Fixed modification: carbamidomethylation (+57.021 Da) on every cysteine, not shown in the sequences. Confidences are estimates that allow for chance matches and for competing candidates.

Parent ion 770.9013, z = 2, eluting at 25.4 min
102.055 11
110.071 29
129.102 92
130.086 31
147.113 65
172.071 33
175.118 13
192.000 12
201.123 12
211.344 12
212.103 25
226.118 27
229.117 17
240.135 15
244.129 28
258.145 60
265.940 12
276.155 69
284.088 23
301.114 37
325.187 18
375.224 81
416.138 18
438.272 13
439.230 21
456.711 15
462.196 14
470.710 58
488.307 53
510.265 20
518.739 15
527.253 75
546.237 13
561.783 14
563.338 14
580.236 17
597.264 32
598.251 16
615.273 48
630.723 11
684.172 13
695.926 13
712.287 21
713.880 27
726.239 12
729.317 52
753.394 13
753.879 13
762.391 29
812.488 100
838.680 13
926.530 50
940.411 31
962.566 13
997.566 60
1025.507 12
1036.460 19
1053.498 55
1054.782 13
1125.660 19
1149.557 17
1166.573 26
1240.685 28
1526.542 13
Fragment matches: y1 (147.113), y2 (276.155), y3 (375.224), y4 (488.307), y7 (812.488), y8 (926.530), y9 (997.566), y10 (1125.660), y10^2+ (563.338), y11 (1240.685), y13^2+ (713.880), b2 (172.071), b3 (301.114), b4 (416.138), b6 (615.273), b7 (729.317), b9 (940.411), b9^2+ (470.710), b10 (1053.498), b10^2+ (527.253), b11 (1166.573), y1-18 (129.102), y1-17 (130.086), y2-18 (258.145), b3-17 (284.088), b6-18 (597.264), b6-17 (598.251), b7-17 (712.287), b9-17^2+ (462.196), b10-17 (1036.460), b10-17^2+ (518.739), b11-17 (1149.557), a10 (1025.507), precursor-17^2+ (762.391), VE-28 internal (201.123), NP internal (212.103), VE internal (229.117), DK internal (244.129), PNL internal (325.187), PNLI internal (438.272), NPNL internal (439.230), imm E (102.055)
Call: NGEDKANPNLIVEK
Probability correct: 0.99
Modifications: none | Intensity explained: 82% | Taxon: Prevotella intermedia | Residues the ladder does not order: P8-N9

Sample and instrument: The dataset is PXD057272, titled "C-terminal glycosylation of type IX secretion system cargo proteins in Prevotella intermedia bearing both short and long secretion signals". Sample species: Prevotella intermedia ATCC 25611 = DSM 20706. Sample conditions: strain: ATCC 25611; medium: brain-heart infusion and tryptic soy broth with hemin, vitamin K and cysteine; time: 24 h growth. The digest was prepared with trypsin. Instrument | Orbitrap Fusion Lumos.